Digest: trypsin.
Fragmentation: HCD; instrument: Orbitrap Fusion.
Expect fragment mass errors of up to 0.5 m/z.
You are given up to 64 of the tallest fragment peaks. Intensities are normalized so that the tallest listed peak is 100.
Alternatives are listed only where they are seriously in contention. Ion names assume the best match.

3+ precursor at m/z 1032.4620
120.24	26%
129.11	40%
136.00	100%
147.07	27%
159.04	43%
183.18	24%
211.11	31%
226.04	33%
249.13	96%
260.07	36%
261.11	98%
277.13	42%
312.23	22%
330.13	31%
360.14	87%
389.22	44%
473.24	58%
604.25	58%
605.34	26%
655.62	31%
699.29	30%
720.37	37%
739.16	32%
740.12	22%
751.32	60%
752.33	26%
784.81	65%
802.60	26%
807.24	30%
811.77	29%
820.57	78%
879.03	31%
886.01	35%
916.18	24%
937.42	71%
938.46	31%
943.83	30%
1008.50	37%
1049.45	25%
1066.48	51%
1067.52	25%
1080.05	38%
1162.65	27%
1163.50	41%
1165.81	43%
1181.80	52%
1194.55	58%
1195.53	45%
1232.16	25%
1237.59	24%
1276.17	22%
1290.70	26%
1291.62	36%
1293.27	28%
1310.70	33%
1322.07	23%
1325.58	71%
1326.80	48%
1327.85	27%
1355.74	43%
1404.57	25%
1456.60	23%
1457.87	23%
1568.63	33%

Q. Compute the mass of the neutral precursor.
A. Multiplying (m/z − 1.00728) by 3 gives a neutral mass of 3094.364 Da.

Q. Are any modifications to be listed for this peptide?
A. Modifications to report: none.

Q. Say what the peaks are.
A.
* 147.07 = y1+ +K
* 261.11 = y2+ +N
* 360.14 = y3+ +V
* 473.24 = y4+ +L
* 604.25 = y5+ +M
* 751.32 = y6+ +F
* 937.42 = y7+ +W
* 1066.48 = y8+ +E
* 1194.55 = y9+ +Q
* 1325.58 = y10+ +M
* 1456.60 = y11+ +M
* 277.13 = b2+ +YL
* 720.37 = b12++
* 1568.63 = b13+ +E
* 784.81 = b13++
* 820.57 = b14++ +A
* 886.01 = b15++ +M
* 1080.05 = b18++ +MQE
* 129.11 = y1-H2O+
* 1049.45 = y8-NH3+
* 1163.50 = b10-H2O+
* 1237.59 = b20-H2O++
* 249.13 = a2+
* 811.77 = b14-NH3++ or b14-H2O++
* 136.00 = Imm-Y
* 159.04 = Imm-W
* 605.34 = y5+ iso1
* 752.33 = y6+ iso1
* 938.46 = y7+ iso1
* 1067.52 = y8+ iso1
* 1195.53 = y9+ iso1

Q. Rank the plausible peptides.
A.
- YLMDTGRNTEEEEAMMQEWFMLVNK (prob. 99%)

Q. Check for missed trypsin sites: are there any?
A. Yes; the enzyme missed 1, after R7.

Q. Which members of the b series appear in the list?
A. b2, b12, b13, b14, b15 and b18.

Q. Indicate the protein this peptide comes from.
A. EH domain-binding protein 1 (Ehbp1, Q69ZW3), residues 1101 to 1125.

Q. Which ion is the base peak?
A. At m/z 136.00 the ion is Imm-Y, which denotes the immonium ion of tyrosine.